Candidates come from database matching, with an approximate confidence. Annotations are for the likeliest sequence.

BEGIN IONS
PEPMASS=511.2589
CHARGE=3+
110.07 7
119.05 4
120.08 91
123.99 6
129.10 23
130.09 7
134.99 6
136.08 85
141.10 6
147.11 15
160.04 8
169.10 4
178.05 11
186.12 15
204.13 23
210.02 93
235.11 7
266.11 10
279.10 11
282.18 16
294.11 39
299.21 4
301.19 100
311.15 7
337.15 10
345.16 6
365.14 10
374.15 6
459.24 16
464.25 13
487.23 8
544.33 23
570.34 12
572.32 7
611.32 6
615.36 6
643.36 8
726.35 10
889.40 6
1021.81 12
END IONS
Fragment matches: 301.19 y3, 120.08 Imm-F, 136.08 Imm-Y, 204.13 y2, 544.33 a4, 129.10 y1-H2O, 282.18 b2-NH3, 459.24 b3, 186.12 y2-H2O, 147.11 y1, 464.25 y4, 279.10 int. YD, 726.35 y6, 643.36 b5, 235.11 int. AY, 130.09 y1-NH3, 572.32 b4, 615.36 a5, 611.32 y5, 141.10 b2-H2O++, 345.16 int. C(cam)LA, 889.40 y7, 299.21 b2
Proposed sequence: (cam)-LKC(cam)LAYDFYPGK (uncertain) / LK(cam)C(cam)LAYDFYPGK (outside chance)

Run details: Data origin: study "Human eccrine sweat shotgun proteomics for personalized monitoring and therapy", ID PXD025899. The sample derives from Homo sapiens. The sample: material: eccrine sweat; clinical group: healthy. Digestion protease: trypsin. Spectrometer: Q Exactive Plus. Peaks come from MaxQuant's processed lists, in which most multiply charged fragments are given as 1+.